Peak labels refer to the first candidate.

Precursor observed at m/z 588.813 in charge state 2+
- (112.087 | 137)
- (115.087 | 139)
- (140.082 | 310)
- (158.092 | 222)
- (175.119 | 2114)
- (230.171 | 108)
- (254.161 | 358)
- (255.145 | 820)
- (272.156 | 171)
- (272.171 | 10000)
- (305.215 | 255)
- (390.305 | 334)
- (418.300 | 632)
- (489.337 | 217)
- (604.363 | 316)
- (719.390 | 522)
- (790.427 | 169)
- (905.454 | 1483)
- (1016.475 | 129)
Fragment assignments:
175.119  y1
272.171  y2
418.300  b1
489.337  b2
604.363  b3
719.390  b4
790.427  b5
905.454  b6
158.092  y1-NH3
254.161  y2-H2O
255.145  y2-NH3
390.305  a1
112.087  R-NH3 immonium
305.215  whole tag
Best match: [TMTpro]-IADDADPR - confident, 99%
PTMs: a TMTpro tag on the N-terminus | Formula: C43[13C]7H82N12[15N]2O18 | Bonds covered: 7 of 7 | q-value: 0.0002 | From protein: Zinc finger CCCH-type antiviral protein 1 (ZC3HAV1, Q7Z2W4) | Species: Homo sapiens | Observed mass: 1175.611 Da | Residues whose order the peaks leave open: none

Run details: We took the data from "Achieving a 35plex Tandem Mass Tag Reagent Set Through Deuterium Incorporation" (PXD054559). Source species: Homo sapiens. The sample: material: cells. Protease used: trypsin. For these spectra the fragmentation method was HCD.